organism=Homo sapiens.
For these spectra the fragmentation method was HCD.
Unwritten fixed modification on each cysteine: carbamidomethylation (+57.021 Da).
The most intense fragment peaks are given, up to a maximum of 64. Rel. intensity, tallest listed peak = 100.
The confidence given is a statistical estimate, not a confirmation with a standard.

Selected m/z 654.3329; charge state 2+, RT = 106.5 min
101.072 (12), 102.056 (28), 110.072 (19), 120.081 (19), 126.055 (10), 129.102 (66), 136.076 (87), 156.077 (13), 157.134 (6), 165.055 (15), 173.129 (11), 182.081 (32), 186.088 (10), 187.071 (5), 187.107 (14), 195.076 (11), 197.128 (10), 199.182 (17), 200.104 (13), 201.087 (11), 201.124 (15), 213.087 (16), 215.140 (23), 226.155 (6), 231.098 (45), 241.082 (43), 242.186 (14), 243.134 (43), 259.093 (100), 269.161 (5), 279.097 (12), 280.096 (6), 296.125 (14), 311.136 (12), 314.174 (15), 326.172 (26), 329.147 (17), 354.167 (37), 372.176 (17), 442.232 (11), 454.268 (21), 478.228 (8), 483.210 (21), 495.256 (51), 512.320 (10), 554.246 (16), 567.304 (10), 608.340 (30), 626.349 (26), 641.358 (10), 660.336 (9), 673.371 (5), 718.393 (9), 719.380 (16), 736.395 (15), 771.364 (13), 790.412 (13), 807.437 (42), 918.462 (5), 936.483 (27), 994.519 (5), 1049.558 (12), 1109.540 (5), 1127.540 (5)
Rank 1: EEIEAQIKANY, 99%
Modifications: none | Chemical formula: C57H90N14O21 | Share of listed intensity explained: 65% | Source protein: 26S proteasome non-ATPase regulatory subunit 9 (PSMD9, O00233) | Protein positions: 31-41 | Taxon: Homo sapiens | Observed mass: 1306.651 Da
Labelled peaks:
182.081: y1
296.125: y2
495.256: y4
608.340: y5
736.395: y6
807.437: y7
936.483: y8
1049.558: y9
259.093: b2
372.176: b3
279.097: y2-NH3
478.228: y4-NH3
790.412: y7-NH3
918.462: y8-H2O
241.082: b2-H2O
354.167: b3-H2O
483.210: b4-H2O
554.246: b5-H2O
994.519: b9-H2O
1109.540: b10-NH3
102.056: a1
231.098: a2
186.088: internal-AN
200.104: internal-AQ
201.087: internal-EA
215.140: internal-EI-CO
242.186: internal-IK
243.134: internal-EI
311.136: internal-EAQ-H2O
329.147: internal-EAQ
442.232: internal-IEAQ
101.072: immonium Q
136.076: immonium Y